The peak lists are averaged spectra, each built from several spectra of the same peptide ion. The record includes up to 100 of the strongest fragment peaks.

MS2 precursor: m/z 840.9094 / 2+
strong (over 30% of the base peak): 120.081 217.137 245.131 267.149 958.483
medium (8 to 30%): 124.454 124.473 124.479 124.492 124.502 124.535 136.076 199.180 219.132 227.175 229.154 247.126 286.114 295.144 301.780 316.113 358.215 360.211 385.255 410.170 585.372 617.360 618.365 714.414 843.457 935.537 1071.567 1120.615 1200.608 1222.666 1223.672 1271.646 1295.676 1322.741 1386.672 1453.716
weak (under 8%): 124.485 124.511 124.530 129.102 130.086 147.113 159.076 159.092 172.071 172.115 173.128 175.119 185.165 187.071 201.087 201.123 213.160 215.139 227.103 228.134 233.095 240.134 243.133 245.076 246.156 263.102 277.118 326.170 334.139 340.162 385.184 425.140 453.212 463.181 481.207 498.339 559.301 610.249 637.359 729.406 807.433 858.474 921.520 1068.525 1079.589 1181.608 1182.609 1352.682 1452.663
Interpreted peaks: immonium F (120.081) | internal DA-CO (159.076) | internal SI-CO (173.128) | internal DA (187.071) | internal AE (201.087) | internal SI (201.123) | internal EL-CO (215.139) | y2 (229.154) | internal EL (243.133) | internal DE (245.076) | internal FD (263.102) | a2 (267.149) | b2 (295.144) | internal DAE (316.113) | internal FDA (334.139) | y3 (385.255) | b3 (410.170) | a4 (453.212) | internal FDAE (463.181) | b4 (481.207) | y4 (498.339) | y5 (585.372) | b5 (610.249) | y6 (714.414) | y7 (843.457) | y8 (958.483) | y9 (1071.567) | y10-H2O (1182.609) | y10 (1200.608) | y11 (1271.646) | y12 (1386.672) | b12 (1452.663)
Interpretation: FFDAELDEESIRPI - high
Mods: none | Bond coverage: 11 of 13 | Species: Escherichia coli

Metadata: The sample was sourced from Escherichia coli. Fragmented using HCD.